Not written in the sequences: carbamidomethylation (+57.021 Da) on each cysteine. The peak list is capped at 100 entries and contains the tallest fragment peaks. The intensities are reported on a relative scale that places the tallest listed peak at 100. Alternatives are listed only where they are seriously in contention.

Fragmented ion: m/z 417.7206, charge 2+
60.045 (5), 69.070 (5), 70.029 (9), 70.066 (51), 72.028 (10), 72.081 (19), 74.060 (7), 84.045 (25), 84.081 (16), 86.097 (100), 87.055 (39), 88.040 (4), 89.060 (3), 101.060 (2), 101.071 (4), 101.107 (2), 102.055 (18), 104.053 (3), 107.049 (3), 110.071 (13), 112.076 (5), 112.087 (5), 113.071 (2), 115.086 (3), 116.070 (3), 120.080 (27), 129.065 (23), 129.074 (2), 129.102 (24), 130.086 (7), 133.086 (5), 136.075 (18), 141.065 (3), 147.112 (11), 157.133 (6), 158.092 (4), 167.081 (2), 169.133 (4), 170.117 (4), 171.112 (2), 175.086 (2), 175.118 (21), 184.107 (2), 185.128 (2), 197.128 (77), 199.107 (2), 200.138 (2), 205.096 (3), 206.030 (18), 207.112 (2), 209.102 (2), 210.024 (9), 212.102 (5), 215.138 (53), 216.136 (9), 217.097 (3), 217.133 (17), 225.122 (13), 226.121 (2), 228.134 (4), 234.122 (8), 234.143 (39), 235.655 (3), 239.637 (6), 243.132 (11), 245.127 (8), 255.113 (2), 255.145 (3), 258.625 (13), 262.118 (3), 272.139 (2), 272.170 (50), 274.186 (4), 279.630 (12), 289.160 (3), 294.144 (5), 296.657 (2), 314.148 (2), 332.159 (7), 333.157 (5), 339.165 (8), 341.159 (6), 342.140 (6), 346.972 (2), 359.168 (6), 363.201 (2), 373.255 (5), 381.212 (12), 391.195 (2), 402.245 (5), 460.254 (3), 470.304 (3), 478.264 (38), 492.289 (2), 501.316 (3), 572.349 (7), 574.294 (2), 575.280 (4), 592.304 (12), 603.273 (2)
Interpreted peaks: 147.11: y1, 234.14: y2, 381.21: y3, 478.26: y4, 239.64: y4^2+, 592.30: y5, 296.66: y5^2+, 243.13: b2, 129.10: y1-18, 130.09: y1-17, 216.14: y2-18, 363.20: y3-18, 460.25: y4-18, 574.29: y5-18, 575.28: y5-17, 225.12: b2-18, 339.17: b3-18, 102.06: a1, 215.14: a2, 184.11: internal NP-28, 200.14: internal IN-28, 212.10: internal NP, 217.13: internal PF-28, 228.13: internal IN, 245.13: internal PF, 314.15: internal PFS-18, 332.16: internal PFS, 359.17: internal NPF, 60.05: Imm-S, 70.07: Imm-P, 84.05: Imm-E-18, 84.08: Imm-K-17, 86.10: Imm-L/I, 87.06: Imm-N, 101.11: Imm-K, 120.08: Imm-F
Match: EINPFSK, confident, 99%
Modifications: none; Error: -2.0 ppm; Share of listed intensity explained: 56%; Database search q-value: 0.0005; Source protein: Lipoprotein (NITMOv2_1259, A0A0K2GAQ7); Residues: 80-86; Species: Nitrospira moscoviensis; Observed mass: 833.427 Da

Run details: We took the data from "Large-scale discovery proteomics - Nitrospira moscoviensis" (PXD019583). The sample material stems from Nitrospira moscoviensis. Recorded for this sample: run type: fraction series; strain: M-1; genome: NZ_CP011801.1; material: cells; medium: NOB mineral salts medium with nitrite; setting: membrane bioreactor, steady state; extract: soluble protein fraction, high pH reversed-phase fractionated; fraction: high pH fraction 3. The peptides come from proteins digested with trypsin. The instrument used was Q Exactive.